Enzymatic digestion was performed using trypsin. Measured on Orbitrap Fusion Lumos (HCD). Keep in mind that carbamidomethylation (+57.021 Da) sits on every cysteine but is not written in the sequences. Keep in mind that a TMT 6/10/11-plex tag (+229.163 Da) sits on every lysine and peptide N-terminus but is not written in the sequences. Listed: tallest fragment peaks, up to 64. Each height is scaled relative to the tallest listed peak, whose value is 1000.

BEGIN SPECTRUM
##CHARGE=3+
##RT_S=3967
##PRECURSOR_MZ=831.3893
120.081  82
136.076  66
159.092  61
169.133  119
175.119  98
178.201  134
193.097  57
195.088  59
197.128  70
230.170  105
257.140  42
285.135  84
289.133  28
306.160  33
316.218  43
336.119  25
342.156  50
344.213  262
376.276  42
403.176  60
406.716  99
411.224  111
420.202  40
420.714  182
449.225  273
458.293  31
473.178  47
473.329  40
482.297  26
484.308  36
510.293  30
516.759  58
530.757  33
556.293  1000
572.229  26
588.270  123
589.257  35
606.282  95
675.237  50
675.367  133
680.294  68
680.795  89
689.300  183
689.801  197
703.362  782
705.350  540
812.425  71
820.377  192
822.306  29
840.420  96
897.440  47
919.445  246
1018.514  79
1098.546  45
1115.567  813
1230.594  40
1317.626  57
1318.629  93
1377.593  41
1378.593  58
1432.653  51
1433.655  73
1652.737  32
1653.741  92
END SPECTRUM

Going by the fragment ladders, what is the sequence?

Converting the precursor at m/z 831.3893 (3+) to neutral mass gives 2491.146 Da.

Series: y; read from: C-terminus; start: water plus a proton (19.018):
y1 175.119: +156.101 = R
y2 306.160: +131.041 = M
y3 420.202: +114.042 = N
y4 606.282: +186.080 = W
y5 705.350: +99.068 = V
y6 820.377: +115.027 = D
y7 919.445: +99.068 = V
y8 1018.514: +99.069 = V
y9 1115.567: +97.053 = P
y10 1230.594: +115.027 = D
y11 1317.626: +87.032 = S
y12 1432.653: +115.027 = D
y14 1652.737: +220.084 = a gap that fits G + Y (order open)
Interval from the last y ion to the full peptide (MH+): 839.42 = a gap of unknown composition

b series, N-terminal residue first, counted from a proton (1.007):
b1 344.213: +343.206 = N with the terminal +229.16
b3 556.293: +212.080 = a gap that fits D + P (order open)
b4 703.362: +147.069 = F
b5 840.420: +137.058 = H
b6 897.440: +57.020 = G
b(n) 1377.593: +480.153 = a gap of unknown composition

Across the two ladders, b 897.440 to the complement of y 1432.653: 163.07 = Y

From these steps alone: N[212.080]FHGYDSDPVVDVWNMR.

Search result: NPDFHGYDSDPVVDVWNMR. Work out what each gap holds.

PD accounts for the 212.080 gap (calc. 212.080).
Calculated mass 2491.143 Da; observed 2491.146 Da.

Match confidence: 99%
Fragment matches:
m/z 120.081: Imm-F
m/z 136.076: Imm-Y
m/z 159.092: Imm-W
m/z 169.133: int. PV-CO
m/z 175.119: y1
m/z 195.088: int. HG
m/z 197.128: int. PV
m/z 230.170: tag ion
m/z 257.140: int. FH-CO
m/z 285.135: int. FH
m/z 289.133: y2-NH3
m/z 306.160: y2
m/z 316.218: a1
m/z 336.119: int. GYD
m/z 342.156: int. FHG
m/z 344.213: b1
m/z 403.176: y3-NH3
m/z 411.224: int. DPVV
m/z 420.202: y3
m/z 420.714: b5^2
m/z 449.225: b6^2
m/z 473.178: int. HGYD
m/z 510.293: int. PVVDV
m/z 530.757: b7^2
m/z 556.293: b3
m/z 588.270: b8^2
m/z 589.257: y4-NH3
m/z 606.282: y4
m/z 675.367: a4
m/z 680.294: b10-H2O^2
m/z 680.795: b10-H2O^2 M+1
m/z 689.300: b10^2
m/z 689.801: b10^2 M+1
m/z 703.362: b4
m/z 705.350: y5
m/z 812.425: a5
m/z 820.377: y6
m/z 840.420: b5
m/z 897.440: b6
m/z 919.445: y7
m/z 1018.514: y8
m/z 1098.546: y9-NH3
m/z 1115.567: y9
m/z 1230.594: y10
m/z 1317.626: y11
m/z 1377.593: b10
m/z 1378.593: b10 M+1
m/z 1432.653: y12
m/z 1433.655: y12 M+1
m/z 1652.737: y14